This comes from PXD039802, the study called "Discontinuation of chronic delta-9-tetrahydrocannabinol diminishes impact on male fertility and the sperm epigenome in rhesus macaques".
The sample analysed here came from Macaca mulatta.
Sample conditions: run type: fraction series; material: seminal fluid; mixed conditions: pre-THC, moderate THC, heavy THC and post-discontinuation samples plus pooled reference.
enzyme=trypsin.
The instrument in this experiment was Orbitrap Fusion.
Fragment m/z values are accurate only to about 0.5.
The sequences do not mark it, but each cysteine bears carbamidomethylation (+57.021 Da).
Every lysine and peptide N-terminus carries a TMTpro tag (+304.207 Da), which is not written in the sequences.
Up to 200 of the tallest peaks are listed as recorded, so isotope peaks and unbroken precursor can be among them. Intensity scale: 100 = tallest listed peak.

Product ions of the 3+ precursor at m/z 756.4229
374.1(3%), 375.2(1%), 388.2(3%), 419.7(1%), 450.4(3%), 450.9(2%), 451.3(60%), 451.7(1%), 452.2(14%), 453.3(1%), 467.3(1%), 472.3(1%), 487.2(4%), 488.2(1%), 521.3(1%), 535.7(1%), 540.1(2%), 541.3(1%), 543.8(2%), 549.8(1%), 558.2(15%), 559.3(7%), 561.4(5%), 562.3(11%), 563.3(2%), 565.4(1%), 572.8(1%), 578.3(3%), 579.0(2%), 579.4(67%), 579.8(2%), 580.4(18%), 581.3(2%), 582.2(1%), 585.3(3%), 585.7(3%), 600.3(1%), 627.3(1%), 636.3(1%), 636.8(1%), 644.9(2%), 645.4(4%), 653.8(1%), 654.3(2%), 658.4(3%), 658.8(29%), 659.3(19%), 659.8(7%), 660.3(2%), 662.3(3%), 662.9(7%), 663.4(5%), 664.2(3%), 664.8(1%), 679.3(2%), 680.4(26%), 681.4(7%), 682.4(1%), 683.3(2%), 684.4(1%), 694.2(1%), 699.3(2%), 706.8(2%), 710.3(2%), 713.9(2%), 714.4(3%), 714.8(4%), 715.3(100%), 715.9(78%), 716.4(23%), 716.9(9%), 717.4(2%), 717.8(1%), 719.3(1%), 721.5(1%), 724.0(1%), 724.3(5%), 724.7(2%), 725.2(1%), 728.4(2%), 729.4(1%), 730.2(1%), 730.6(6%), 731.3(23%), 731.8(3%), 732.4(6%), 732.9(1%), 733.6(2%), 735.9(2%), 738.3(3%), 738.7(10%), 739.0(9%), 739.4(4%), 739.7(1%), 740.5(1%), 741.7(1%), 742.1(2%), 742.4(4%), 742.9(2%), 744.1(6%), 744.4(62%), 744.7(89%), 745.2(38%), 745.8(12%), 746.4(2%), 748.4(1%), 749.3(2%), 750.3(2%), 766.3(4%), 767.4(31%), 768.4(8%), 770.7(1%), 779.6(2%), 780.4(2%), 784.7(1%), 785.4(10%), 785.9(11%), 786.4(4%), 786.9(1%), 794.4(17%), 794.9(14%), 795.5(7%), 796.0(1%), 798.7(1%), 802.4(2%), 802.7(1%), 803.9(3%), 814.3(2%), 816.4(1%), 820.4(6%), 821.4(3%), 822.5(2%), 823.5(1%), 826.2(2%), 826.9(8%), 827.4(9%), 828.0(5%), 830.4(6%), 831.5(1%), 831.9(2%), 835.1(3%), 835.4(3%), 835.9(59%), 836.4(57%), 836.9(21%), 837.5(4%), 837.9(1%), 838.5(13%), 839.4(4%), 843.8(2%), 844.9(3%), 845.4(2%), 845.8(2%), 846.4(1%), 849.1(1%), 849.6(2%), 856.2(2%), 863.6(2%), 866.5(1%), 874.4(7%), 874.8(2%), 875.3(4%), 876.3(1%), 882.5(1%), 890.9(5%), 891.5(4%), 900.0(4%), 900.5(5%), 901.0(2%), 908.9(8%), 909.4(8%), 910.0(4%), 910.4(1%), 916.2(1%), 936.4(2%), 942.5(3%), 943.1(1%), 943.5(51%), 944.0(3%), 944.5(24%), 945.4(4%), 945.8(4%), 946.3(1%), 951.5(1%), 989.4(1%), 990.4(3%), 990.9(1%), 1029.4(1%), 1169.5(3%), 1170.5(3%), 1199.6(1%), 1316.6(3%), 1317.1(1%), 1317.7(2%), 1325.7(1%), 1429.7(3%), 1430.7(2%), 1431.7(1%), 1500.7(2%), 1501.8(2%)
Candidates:
* TYNFLPEFLASTQK: 98%
Theoretical neutral mass: 2266.2495 Da
Bonds covered: 10 of 13
Residues whose order the peaks leave open: T1-N3, P6-E7
Ion assignments:
* 715.3 = b9²⁺
* 579.4 = y2
* 451.3 = y1
* 835.9 = b12-H2O²⁺
* 943.5 = b5
* 767.4 = y4
* 658.8 = b8²⁺
* 680.4 = y3
* 794.4 = b11²⁺
* 838.5 = y5
* 562.3 = y2-NH3
* 785.4 = b11-H2O²⁺
* 908.9 = b13²⁺
* 768.4 = y4 isotope
* 681.4 = y3 isotope
* 662.9 = y9²⁺
* 830.4 = b4
* 839.4 = y5 isotope
* 1429.7 = b9
* 585.3 = b7²⁺
* 1169.5 = b7
* 1316.6 = b8
* 844.9 = b12²⁺
* 1500.7 = b10
* 683.3 = b3
* 563.3 = y2-NH3 isotope
* 1501.8 = b10 isotope
* 1430.7 = b9 isotope
* 831.5 = b4 isotope
* 684.4 = b3 isotope